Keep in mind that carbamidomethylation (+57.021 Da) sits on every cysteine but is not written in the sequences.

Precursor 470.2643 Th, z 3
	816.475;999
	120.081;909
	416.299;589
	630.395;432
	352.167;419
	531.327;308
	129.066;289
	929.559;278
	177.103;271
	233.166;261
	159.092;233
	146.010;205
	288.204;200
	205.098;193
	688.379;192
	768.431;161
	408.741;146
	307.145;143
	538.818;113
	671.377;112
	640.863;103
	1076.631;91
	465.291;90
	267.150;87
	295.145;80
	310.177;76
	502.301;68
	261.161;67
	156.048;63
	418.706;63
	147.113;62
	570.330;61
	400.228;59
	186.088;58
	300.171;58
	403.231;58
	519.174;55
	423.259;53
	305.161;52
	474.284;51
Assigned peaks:
147.113 → y1 +K
416.299 → y3 +LR
531.327 → y4 +D
630.395 → y5 +V
816.475 → y6 +W
408.741 → y6^2+
929.559 → y7 +I
1076.631 → y8 +F
538.818 → y8^2+
640.863 → y10^2+ +GF
129.066 → b2 +GA
186.088 → b3 +G
400.228 → y6-17^2+
177.103 → GF-28 internal
205.098 → GF internal
233.166 → FI-28 internal
261.161 → FI internal
267.150 → FF-28 internal
295.145 → FF internal
300.171 → IW internal
352.167 → GFF internal
120.081 → immonium F
159.092 → immonium W
Top candidate: GAGFFIWVDLRK
Certainty: very high, 99%
Cleavages seen: 9 of 11
Source protein: 1-aminocyclopropane-1-carboxylate synthase-like protein 1 (ACCS, Q96QU6)
Position in protein: 407-418
Organism: Homo sapiens
Residues whose order the peaks leave open: G1-A2, L10-R11

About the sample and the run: Sample from Homo sapiens. Proteins were proteolysed with trypsin. Precursors were fragmented using HCD.